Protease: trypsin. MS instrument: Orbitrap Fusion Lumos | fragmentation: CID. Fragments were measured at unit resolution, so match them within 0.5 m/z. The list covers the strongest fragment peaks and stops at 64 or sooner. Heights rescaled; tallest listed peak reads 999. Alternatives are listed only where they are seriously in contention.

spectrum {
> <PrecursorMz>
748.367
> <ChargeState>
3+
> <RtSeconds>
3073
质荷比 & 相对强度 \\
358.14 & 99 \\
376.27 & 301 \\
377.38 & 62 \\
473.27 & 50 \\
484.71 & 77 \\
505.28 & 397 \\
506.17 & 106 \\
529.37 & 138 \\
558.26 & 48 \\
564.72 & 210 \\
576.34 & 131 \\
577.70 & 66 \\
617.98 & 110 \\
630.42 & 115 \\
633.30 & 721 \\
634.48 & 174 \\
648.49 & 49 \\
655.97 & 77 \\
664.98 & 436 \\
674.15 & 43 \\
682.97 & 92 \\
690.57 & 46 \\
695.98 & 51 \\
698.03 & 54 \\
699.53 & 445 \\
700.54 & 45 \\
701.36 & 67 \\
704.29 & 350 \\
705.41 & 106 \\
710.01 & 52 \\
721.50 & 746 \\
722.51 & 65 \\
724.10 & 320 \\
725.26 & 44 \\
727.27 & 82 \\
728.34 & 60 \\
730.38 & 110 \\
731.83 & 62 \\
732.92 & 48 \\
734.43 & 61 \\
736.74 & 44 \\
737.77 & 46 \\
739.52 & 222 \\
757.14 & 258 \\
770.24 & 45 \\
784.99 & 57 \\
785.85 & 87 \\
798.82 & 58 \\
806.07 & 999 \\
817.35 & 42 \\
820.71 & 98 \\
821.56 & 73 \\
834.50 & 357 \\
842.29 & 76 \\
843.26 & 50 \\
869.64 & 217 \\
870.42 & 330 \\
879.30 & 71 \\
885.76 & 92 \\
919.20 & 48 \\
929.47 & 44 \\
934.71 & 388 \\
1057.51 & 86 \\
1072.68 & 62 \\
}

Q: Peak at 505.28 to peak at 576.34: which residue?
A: gap=71.06; residue=alanine (A); residue mass=71.04

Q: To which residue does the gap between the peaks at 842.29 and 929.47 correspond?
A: Gap: 87.18 | Match: serine (S) | Residue mass: 87.03

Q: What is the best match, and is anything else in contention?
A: (tmt)-QPMNAASGAAMS(ph)LAGAEK(tmt)
Confidence: 99%

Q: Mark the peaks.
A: y1 376.27, y2 505.28, y3 576.34, y4 633.30, y5 704.29, y6 817.35, y12 2+ 701.36, y13 2+ 736.74, b1 358.14, b6 842.29, b7 929.47, b9 1057.51, b9 2+ 529.37, b10 2+ 564.72, b11 2+ 630.42, b14 2+ 806.07, b15 2+ 834.50, b17 2+ 934.71, b12-H3PO4 2+ 664.98, b13-H3PO4 2+ 721.50, b14-H3PO4 2+ 757.14, b15-H3PO4 2+ 785.85, b17-H3PO4 2+ or y16-H2O 2+ 885.76, y1 isotope 377.38, y2 isotope 506.17, y4 isotope 634.48, y5 isotope 705.41, b6 isotope 843.26

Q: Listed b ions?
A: b1, b6, b7, b9, b10, b11, b14, b15 and b17.

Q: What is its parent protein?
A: Amino acid transporter heavy chain SLC3A2 (SLC3A2, P08195), residues 123 to 140.